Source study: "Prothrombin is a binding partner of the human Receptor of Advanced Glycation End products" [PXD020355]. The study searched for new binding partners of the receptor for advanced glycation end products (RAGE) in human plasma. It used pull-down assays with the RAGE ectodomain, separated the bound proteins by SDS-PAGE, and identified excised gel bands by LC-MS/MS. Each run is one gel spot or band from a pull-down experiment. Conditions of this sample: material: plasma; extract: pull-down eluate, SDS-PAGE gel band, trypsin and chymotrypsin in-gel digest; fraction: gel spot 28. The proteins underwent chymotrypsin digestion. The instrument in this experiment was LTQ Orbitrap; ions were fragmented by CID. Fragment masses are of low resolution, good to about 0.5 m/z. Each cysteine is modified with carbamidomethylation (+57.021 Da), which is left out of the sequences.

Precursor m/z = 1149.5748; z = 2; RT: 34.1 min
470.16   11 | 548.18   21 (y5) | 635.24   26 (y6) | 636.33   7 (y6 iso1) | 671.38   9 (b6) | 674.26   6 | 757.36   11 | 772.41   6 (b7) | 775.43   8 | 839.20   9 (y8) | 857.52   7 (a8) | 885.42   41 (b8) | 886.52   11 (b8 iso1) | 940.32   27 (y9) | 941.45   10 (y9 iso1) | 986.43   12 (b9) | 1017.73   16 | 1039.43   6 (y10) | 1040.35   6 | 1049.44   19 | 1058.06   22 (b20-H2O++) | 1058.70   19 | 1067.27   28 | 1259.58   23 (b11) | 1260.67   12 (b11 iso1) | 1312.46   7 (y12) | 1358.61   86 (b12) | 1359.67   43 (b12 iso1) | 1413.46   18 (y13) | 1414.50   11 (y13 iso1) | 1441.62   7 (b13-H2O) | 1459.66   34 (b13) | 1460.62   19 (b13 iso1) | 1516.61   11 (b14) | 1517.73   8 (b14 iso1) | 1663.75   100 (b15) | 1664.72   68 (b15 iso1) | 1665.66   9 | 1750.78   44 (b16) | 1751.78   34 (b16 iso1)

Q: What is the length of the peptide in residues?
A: Number of residues: 21.

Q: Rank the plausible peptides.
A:
1. NLRESATITCLVTGFSPADVF | almost certain, 99%